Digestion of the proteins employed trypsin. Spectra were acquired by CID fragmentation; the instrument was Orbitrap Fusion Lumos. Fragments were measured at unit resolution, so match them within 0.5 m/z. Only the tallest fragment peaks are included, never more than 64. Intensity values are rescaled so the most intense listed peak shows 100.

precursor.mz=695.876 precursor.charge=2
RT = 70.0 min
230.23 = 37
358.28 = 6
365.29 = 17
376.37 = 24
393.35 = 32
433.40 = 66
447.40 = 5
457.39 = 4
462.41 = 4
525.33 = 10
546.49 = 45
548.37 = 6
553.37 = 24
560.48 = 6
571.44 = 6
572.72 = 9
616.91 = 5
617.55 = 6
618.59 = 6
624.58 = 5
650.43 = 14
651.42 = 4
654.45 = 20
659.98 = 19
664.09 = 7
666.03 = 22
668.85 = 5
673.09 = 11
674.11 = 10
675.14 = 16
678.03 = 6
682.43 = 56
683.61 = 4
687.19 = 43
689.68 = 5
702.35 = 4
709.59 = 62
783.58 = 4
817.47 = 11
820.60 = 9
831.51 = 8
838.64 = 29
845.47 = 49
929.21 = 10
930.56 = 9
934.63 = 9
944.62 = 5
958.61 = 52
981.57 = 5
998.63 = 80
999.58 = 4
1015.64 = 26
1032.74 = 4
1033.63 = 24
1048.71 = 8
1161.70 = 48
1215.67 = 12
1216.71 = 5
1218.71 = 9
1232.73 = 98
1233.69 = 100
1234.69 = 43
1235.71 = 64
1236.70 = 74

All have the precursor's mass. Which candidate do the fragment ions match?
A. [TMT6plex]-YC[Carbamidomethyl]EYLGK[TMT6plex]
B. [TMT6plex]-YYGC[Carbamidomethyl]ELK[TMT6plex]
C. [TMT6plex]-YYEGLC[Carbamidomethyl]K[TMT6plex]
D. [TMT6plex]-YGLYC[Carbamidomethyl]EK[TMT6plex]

Answer: A, [TMT6plex]-YC[Carbamidomethyl]EYLGK[TMT6plex]. Ion matches (b and y): 12 for A, 5 for B, 4 for C and 4 for D.

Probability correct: 99%
Identified fragments: {"y1-H2O": 358.28, "a1": 365.29, "y1": 376.37, "b1": 393.35, "y2": 433.40, "a2": 525.33, "y3": 546.49, "b2": 553.37, "a3": 654.45, "b3": 682.43, "b3 iso1": 683.61, "p-H2O^2": 687.19, "y4": 709.59, "a4": 817.47, "y5-H2O": 820.60, "y5": 838.64, "b4": 845.47, "a5": 930.56, "b5": 958.61, "y6-NH3": 981.57, "y6": 998.63, "y6 iso1": 999.58, "b6": 1015.64}